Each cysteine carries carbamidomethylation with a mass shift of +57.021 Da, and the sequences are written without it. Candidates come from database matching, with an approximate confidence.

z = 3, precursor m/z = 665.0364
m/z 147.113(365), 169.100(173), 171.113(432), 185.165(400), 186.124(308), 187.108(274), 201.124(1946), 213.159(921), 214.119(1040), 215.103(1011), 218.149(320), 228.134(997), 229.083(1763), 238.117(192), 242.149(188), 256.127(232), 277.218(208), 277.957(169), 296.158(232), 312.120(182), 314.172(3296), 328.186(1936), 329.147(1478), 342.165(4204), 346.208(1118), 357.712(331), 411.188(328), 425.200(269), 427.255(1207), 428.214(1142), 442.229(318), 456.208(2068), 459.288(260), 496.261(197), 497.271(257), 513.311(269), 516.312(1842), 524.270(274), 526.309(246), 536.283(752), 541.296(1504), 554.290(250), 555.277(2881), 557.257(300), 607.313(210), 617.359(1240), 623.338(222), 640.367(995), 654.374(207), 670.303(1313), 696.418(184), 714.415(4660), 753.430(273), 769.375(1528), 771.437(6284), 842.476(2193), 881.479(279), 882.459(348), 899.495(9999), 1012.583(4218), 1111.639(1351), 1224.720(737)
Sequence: [Acetyl]-ADINVDVLVIGAGPTGLGAAK [high]
Theoretical neutral mass: 1992.0892 Da | Explained intensity: 90% | Bond coverage: 18 of 20 | Source protein: Amine oxidase domain-containing protein (BJF96_g5050, A0A2J8ECS8) | Location: 2-22 | Species: Verticillium dahliae | Observed mass: 1992.087 Da
Ion assignments:
  147.11 y1
  218.15 y2
  346.21 y4
  459.29 y5
  516.31 y6
  617.36 y7
  714.42 y8
  357.71 y8++
  771.44 y9
  842.48 y10
  899.50 y11
  1012.58 y12
  1111.64 y13
  1224.72 y14
  229.08 b2
  342.17 b3
  456.21 b4
  555.28 b5
  670.30 b6
  769.38 b7
  882.46 b8
  201.12 y2-NH3
  753.43 y9-H2O
  881.48 y11-H2O
  314.17 a3
  428.21 a4
  171.11 int IG
  185.17 int VL-CO
  186.12 int NV-CO
  187.11 int VD-CO
  213.16 int VL
  214.12 int NV
  215.10 int VD
  228.13 int IN
  238.12 int GPT-H2O
  242.15 int IGA
  256.13 int GPT
  328.19 int DVL
  329.15 int NVD
  427.26 int VDVL
  442.23 int DINV
  497.27 int PTGLGA

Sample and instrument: The sample was obtained from Verticillium dahliae JR2. Experimental condition: strain: JR2; material: mycelium; medium: potato dextrose medium; time: 72 h growth; extract: GFP-Trap affinity pull-down. enzyme=trypsin. Which instrument? Q Exactive HF. The peak lists were processed by MaxQuant, which moves fragments of known charge to their 1+ m/z.